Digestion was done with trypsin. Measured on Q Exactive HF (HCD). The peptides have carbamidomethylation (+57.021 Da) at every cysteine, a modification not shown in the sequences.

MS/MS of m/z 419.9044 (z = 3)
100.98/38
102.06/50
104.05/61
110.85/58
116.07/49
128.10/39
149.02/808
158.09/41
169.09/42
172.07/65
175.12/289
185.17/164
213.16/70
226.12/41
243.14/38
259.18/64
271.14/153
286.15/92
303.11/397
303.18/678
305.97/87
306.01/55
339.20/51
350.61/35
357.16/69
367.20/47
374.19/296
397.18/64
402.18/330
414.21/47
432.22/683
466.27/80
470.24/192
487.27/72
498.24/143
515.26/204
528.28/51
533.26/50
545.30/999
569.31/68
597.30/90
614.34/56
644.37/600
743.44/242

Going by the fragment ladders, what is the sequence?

With a charge of 3+, the precursor at m/z 419.9044 amounts to 1256.691 Da as a neutral molecule.

y series, reading in from the C-terminus, initial value water plus a proton (19.018):
y1 175.12: +156.10 = R
y2 303.18: +128.06 = Q
y3 432.22: +129.04 = E
y4 545.30: +113.08 = L/I
y5 644.37: +99.07 = V
y6 743.44: +99.07 = V
The last y ion falls 514.26 short of MH+, which corresponds to an open gap

b ions: N-terminus first, starting mass one proton (1.007):
b? 303.11: +302.10 = an open gap
b? 402.18: +99.07 = V
b? 515.26: +113.08 = L/I
b? 614.34: +99.08 = V

Result: (302.10 Da)VLVVLEQR, incomplete where a mass is shown. L = Leu or Ile.

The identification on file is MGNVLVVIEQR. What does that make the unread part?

MGN accounts for the 302.10 gap (calc. 302.105).
Its calculated mass is 1256.691 Da, and the precursor gives 1256.691.

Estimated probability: 99%
Assigned peaks: imm. E at 102.06, imm. M at 104.05, y(1)-NH3 at 158.09, int(GN) at 172.07, y(1) at 175.12, int(VL-CO) at 185.17, int(VL) at 213.16, int(GNV) at 271.14, y(2)-NH3 at 286.15, b(3) at 303.11, y(2) at 303.18, a(4) at 374.19, b(4) at 402.18, y(3)-H2O at 414.21, y(3) at 432.22, a(5) at 487.27, b(5)-NH3 at 498.24, b(5) at 515.26, y(4) at 545.30, b(6)-NH3 at 597.30, b(6) at 614.34, y(5) at 644.37, y(6) at 743.44